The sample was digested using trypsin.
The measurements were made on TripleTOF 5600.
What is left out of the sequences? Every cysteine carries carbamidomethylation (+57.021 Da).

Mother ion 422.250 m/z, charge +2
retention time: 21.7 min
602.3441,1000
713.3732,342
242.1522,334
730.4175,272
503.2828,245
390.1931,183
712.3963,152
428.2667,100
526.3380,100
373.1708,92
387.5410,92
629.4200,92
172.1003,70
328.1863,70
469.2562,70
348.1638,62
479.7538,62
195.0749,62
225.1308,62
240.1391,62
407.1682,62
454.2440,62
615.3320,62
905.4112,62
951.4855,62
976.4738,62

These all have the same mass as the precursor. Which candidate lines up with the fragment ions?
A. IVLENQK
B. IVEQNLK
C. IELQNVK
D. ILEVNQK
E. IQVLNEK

Best fit: E

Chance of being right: 0.98
Marked peaks:
y3 390.1931
y4 503.2828
y5 602.3441
y6 730.4175
b2 242.1522
y3-NH3 373.1708
y6-H2O 712.3963
y6-NH3 713.3732